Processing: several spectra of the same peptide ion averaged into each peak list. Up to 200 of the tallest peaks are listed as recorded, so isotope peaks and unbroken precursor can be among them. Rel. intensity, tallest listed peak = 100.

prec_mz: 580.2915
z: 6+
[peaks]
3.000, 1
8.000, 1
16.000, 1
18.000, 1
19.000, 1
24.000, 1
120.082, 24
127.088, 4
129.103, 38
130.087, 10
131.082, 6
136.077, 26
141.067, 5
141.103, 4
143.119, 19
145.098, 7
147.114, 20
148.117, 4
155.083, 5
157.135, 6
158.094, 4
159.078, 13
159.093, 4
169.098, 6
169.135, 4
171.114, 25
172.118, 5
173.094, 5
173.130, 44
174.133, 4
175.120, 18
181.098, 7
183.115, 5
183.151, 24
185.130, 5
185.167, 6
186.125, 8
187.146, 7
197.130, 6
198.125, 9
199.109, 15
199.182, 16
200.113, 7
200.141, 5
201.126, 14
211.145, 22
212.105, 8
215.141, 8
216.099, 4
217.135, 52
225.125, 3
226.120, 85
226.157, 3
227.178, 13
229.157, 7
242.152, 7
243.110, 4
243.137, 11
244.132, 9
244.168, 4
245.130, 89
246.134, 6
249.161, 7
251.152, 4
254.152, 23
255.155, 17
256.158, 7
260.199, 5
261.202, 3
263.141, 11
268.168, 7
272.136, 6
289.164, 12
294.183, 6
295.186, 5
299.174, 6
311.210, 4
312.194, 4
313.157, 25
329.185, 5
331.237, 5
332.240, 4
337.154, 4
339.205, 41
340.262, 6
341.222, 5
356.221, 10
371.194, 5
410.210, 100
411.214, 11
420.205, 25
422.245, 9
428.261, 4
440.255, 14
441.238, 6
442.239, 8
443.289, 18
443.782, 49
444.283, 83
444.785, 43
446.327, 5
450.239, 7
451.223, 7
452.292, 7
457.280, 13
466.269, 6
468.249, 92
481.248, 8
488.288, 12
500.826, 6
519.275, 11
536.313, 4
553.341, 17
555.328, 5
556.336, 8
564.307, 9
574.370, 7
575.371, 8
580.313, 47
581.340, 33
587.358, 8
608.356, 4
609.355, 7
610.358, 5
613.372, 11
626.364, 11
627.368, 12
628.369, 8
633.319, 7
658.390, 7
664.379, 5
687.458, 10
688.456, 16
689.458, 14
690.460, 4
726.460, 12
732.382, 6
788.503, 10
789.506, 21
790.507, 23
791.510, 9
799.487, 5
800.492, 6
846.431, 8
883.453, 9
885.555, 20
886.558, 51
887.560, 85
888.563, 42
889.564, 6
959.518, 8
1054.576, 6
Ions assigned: 175.120 = y1, 289.164 = y2, 420.205 = y3, 519.275 = y4, 633.319 = y5, 732.382 = y6, 846.431 = y7, 959.518 = y8, 457.280 = b4, 613.372 = b6, 726.460 = b7, 158.094 = y1-NH3, 272.136 = y2-NH3, 440.255 = b4-NH3, 120.082 = imm(F), 136.077 = imm(Y)
Matches: {"KTNLVGLLDGYFHHEADVEGGQHLNVNVMNR": "90%"}
Chemical formula: C151H234N46O47S; Calculated mass: 3475.7055 Da; Share of listed intensity explained: 9%; Order taken from the database: K1-L4, V5-G6, L8-H23

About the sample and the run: This sample is of Escherichia coli origin. The fragmentation method was HCD.